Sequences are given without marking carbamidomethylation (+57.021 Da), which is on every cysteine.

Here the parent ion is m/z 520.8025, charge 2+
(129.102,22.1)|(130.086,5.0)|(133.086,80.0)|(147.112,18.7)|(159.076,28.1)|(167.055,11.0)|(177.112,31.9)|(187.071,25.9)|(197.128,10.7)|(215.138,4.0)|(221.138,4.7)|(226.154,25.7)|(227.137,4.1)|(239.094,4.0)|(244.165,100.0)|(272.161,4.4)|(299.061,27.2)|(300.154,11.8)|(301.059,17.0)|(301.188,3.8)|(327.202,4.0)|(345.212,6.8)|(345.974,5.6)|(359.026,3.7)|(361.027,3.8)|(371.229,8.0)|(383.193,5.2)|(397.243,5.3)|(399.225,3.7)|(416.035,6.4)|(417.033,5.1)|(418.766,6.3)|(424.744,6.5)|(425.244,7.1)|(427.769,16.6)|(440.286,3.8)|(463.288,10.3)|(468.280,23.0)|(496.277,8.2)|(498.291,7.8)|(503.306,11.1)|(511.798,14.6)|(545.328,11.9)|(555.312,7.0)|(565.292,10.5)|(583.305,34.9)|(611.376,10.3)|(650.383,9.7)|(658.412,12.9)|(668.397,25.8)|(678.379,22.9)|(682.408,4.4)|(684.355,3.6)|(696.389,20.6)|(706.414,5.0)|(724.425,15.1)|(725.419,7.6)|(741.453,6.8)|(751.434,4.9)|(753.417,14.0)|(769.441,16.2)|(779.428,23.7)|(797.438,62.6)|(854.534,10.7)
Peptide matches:
#1 TTPVPSTPLK (confidence 65%)
#2 TTPVPSTLPK (confidence 30%)
These differ by one swap of neighbours.
Measured neutral mass: 1039.590 Da
Peak labels (first sequence):
b6 583.305
a5 468.280
y1-18 129.102
y1 147.112
y7-17 724.425
precursor-18(2+) 511.798
y5 545.328
b3 300.154
b6-18 565.292
b5 496.277
y7(2+) 371.229
a6 555.312
y7 741.453
y1-17 130.086
a3 272.161
y4-18 440.286
b4 399.225
b7 684.355

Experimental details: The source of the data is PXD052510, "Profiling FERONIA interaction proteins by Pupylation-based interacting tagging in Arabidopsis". In terms of species, the sample is from Arabidopsis thaliana. Anti-FLAG immunoprecipitation of pupylated proteins, SDS-PAGE, in-gel trypsin digestion, C18 tip cleanup; Easy-nLC 1200 C18 42-min gradient, Orbitrap Fusion Lumos DDA, label-free quantification in Proteome Discoverer 2.2. Conditions of this sample: strain: Col-0; extract: anti-FLAG immunoprecipitation of pupylated proteins. Proteolysis: trypsin. MS/MS on Orbitrap Fusion Lumos, fragmentation by HCD.